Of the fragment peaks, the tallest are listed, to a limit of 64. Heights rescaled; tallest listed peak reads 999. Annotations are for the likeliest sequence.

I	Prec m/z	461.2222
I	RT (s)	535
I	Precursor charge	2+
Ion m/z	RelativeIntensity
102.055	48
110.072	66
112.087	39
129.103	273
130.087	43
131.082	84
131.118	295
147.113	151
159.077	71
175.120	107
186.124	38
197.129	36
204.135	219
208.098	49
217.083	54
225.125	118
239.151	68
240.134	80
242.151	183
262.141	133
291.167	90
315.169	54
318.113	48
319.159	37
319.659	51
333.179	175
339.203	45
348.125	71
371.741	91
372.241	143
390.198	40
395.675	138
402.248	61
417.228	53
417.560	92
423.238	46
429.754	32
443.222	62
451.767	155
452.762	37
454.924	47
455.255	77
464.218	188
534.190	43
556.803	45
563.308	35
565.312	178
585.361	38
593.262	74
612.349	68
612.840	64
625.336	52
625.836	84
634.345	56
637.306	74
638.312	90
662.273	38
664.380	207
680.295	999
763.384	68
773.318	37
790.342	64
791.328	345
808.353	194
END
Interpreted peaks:
147.11: y(1)
262.14: y(2)
333.18: y(3)
464.22: y(4)
593.26: y(5)
680.30: y(6)
808.35: y(7)
242.15: b(2)
129.10: y(1)-H2O
130.09: y(1)-NH3
315.17: y(3)-H2O
790.34: y(7)-H2O
791.33: y(7)-NH3
395.68: y(7)-H2O²⁺
225.13: b(2)-NH3
217.08: SE internal
318.11: MAD internal
348.13: SEM internal
102.06: Imm-E
Likeliest peptide: LQSEMADK - high
Mods: none
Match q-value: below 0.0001
Order not fixed by the main ion series: none

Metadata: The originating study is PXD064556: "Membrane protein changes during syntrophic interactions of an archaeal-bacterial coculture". Species in the dataset: Nitratidesulfovibrio vulgaris str. Hildenborough and Methanococcus maripaludis S2. Conditions of this sample: material: whole cells; medium: CCMA medium, anaerobic, 37 °C; time: stationary phase. Enzyme used for proteolysis: trypsin. Setup: Orbitrap Exploris 480, HCD.